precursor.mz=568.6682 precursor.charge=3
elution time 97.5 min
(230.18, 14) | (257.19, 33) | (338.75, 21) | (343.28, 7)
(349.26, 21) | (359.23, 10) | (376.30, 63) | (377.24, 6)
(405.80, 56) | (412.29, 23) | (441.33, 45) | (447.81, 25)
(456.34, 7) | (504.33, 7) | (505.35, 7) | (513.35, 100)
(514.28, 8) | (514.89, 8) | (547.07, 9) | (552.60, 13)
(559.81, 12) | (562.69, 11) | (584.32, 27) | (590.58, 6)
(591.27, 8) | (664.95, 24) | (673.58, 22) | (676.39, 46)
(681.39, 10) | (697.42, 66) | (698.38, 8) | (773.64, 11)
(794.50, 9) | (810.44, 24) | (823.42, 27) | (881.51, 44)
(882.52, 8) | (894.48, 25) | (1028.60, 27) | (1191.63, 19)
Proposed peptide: [+229.1629]-EPQLIAFYHK[+229.1629], 0.99
Modified residues: a TMT 6/10/11-plex tag on the N-terminus and a TMT 6/10/11-plex tag on K10; Chemical formula: C76[13C]8H128N16[15N]2O19; Theoretical neutral mass: 1702.9812 Da; Explained intensity: 88%; Cleavages seen: 9 of 9; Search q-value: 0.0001; Stretches of unproven order: none
Marked peaks: 376.30 (y1), 513.35 (y2), 257.19 (y2(2+)), 676.39 (y3), 338.75 (y3(2+)), 823.42 (y4), 412.29 (y4(2+)), 894.48 (y5), 447.81 (y5(2+)), 504.33 (y6(2+)), 673.58 (y9(2+)), 359.23 (b1), 456.34 (b2), 584.32 (b3), 697.42 (b4), 349.26 (b4(2+)), 810.44 (b5), 405.80 (b5(2+)), 881.51 (b6), 441.33 (b6(2+)), 1028.60 (b7), 514.89 (b7(2+)), 1191.63 (b8), 664.95 (b9(2+)), 562.69 (precursor-18(3+)), 377.24 (y1 M+1), 514.28 (y2 M+1), 698.38 (b4 M+1), 882.52 (b6 M+1)

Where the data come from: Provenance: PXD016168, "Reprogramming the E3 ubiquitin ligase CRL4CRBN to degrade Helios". Taxonomy: Homo sapiens. Sample conditions: run type: fraction series; strain: Jurkat; material: cells; health: T-cell acute lymphoblastic leukemia cell line; time: 4 hours; tmt channels: vehicle (DMSO) x3, ALV1 1 µM, ALV2 1 µM; fraction: 6. Digestion: trypsin. Fragmentation: CID; instrument: Orbitrap Fusion Lumos. Expect fragment mass errors of up to 0.5 m/z.